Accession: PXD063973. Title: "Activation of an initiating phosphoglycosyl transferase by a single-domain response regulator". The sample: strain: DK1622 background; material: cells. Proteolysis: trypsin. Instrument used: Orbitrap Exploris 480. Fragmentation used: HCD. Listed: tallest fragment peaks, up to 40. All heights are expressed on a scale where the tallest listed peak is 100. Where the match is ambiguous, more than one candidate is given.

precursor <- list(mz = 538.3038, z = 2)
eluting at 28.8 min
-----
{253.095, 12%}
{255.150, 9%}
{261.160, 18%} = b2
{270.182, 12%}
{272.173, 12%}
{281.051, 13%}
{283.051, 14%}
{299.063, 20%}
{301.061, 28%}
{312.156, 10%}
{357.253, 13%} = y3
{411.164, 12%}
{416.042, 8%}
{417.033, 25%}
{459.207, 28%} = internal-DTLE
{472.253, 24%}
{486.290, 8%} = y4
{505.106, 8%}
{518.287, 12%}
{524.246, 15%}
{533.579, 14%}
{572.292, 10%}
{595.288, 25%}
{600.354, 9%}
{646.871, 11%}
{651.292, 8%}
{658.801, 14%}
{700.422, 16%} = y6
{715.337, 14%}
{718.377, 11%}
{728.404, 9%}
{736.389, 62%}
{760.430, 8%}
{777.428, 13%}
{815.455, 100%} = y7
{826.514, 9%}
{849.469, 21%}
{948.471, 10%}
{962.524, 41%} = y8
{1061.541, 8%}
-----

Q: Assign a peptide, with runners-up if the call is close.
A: LFDTLEIPK (confidence 99%)
Another precursor seems to contribute: SHADLAPYIDHTLLKPEAR/4 at m/z 537.54, with 411.16 = b4 | 472.25 = y4 | 524.25 = b5 | 595.29 = b6 | 826.51 = y7